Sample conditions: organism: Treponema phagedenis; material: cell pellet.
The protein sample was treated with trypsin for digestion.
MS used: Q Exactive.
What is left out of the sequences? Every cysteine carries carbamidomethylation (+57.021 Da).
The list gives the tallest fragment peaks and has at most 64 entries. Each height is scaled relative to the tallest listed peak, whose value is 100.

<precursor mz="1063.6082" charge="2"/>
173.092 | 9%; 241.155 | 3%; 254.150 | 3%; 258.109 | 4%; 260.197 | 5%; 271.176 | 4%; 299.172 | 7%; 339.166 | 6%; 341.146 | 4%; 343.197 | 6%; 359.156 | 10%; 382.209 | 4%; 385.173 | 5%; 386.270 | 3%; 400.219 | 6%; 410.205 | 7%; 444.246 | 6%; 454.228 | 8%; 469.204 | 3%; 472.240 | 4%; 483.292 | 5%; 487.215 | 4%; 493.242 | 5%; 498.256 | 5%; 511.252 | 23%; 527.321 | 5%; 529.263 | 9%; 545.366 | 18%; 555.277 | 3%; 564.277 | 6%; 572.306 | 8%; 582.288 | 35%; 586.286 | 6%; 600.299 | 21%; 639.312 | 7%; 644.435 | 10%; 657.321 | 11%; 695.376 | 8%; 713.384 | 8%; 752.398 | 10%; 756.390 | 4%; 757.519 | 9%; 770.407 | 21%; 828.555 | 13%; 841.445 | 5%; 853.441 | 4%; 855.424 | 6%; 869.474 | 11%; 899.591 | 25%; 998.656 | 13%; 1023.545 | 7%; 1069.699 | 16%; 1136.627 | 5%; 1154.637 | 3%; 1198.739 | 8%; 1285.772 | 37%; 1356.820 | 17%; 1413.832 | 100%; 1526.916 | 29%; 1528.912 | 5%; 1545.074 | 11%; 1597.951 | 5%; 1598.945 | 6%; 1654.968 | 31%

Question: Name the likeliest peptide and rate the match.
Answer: TAEGLGAIGASEAVAALVTALLK, 99%

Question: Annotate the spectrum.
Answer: 1413.832 (y15) | 1285.772 (y13) | 582.288 (b7-H2O) | 1654.968 (y18) | 1526.916 (y16) | 899.591 (y9) | 511.252 (b6-H2O) | 770.407 (b9) | 600.299 (b7) | 545.366 (y5) | 1356.820 (y14) | 1069.699 (y11) | 828.555 (y8) | 998.656 (y10) | 359.156 (b4) | 752.398 (b9-H2O) | 644.435 (y6) | 757.519 (y7) | 173.092 (b2) | 529.263 (b6) | 713.384 (b8) | 695.376 (b8-H2O) | 1198.739 (y12) | 454.228 (b5-H2O) | 572.306 (a7) | 299.172 (internal-GLGA) | 444.246 (a5) | 1598.945 (y17 isotope) | 841.445 (b10) | 1597.951 (y17) | 260.197 (y2) | 472.240 (b5) | 341.146 (b4-H2O) | 258.109 (internal-AEG)

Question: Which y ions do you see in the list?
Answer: y2, y5, y6, y7, y8, y9, y10, y11, y12, y13, y14, y15, y16, y17 and y18.

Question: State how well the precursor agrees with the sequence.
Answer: The expected m/z is 1063.6070, making the error +1.1 ppm.